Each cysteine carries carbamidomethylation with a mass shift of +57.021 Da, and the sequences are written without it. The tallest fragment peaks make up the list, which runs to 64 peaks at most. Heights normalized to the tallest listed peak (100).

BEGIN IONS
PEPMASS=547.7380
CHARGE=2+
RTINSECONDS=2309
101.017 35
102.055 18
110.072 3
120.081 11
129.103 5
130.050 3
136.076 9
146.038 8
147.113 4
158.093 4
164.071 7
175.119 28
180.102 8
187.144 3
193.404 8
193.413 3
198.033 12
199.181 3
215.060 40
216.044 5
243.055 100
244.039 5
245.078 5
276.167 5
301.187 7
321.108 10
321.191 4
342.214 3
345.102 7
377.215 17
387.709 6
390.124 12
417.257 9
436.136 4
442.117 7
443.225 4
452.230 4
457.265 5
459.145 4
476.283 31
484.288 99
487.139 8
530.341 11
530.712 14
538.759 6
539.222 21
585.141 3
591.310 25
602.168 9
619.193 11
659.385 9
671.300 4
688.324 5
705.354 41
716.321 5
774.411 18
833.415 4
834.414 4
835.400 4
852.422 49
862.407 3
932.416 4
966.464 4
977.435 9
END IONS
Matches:
#1 QNFNDAEEK [40%]
Peaks accounted for:
imm E: 102.055
imm F: 120.081
y1-H2O: 129.103
y1: 147.113
p-NH3++: 539.222

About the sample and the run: Source organism: Homo sapiens. Sample details: material: saliva; clinical group: healthy; fraction: 2. Precursor fragmentation: HCD.